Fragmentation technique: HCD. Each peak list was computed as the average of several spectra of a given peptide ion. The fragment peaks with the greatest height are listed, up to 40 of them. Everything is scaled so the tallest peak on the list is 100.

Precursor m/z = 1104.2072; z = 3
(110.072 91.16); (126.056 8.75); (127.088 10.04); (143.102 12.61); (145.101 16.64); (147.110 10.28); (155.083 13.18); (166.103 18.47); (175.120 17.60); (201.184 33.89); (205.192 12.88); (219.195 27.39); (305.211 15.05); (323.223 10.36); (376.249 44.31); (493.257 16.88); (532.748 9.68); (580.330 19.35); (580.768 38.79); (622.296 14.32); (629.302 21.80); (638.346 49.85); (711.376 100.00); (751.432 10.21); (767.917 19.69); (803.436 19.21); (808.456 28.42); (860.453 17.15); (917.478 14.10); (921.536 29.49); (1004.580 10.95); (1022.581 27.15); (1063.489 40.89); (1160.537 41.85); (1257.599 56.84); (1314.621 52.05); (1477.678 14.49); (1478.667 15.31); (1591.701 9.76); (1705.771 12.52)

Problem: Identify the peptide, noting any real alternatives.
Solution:
1. [iTRAQ8plex]-AFDLGITHFDLANNYGPPPGSAEENFGR: confident

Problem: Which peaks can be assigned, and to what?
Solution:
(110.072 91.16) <Imm-H>; (126.056 8.75) <n/a>; (127.088 10.04) <internal GP-CO>; (143.102 12.61) <n/a>; (145.101 16.64) <n/a>; (147.110 10.28) <n/a>; (155.083 13.18) <internal GP>; (166.103 18.47) <n/a>; (175.120 17.60) <y1>; (201.184 33.89) <n/a>; (205.192 12.88) <n/a>; (219.195 27.39) <n/a>; (305.211 15.05) <intact tag>; (323.223 10.36) <n/a>; (376.249 44.31) <b1>; (493.257 16.88) <y4>; (532.748 9.68) <n/a>; (580.330 19.35) <b8++>; (580.768 38.79) <y11++>; (622.296 14.32) <y5>; (629.302 21.80) <y12++>; (638.346 49.85) <b3>; (711.376 100.00) <b10++>; (751.432 10.21) <b4>; (767.917 19.69) <b11++>; (803.436 19.21) <b12++>; (808.456 28.42) <b5>; (860.453 17.15) <b13++>; (917.478 14.10) <b14++>; (921.536 29.49) <b6>; (1004.580 10.95) <b7-H2O>; (1022.581 27.15) <b7>; (1063.489 40.89) <y10>; (1160.537 41.85) <y11>; (1257.599 56.84) <y12>; (1314.621 52.05) <y13>; (1477.678 14.49) <y14>; (1478.667 15.31) <y14 iso1>; (1591.701 9.76) <y15>; (1705.771 12.52) <y16>

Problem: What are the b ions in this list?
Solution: b1, b3, b4, b5, b6, b7, b8, b10, b11, b12, b13 and b14.

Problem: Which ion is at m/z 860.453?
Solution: m/z 860.453 is b13++: the first 13 residues (AFDLGITHFDLAN), charge 2+.

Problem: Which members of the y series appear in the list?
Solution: y1, y4, y5, y10, y11, y12, y13, y14, y15 and y16.

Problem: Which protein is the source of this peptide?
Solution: L-glyceraldehyde 3-phosphate reductase (gpr, Q46851), residues 52 to 79.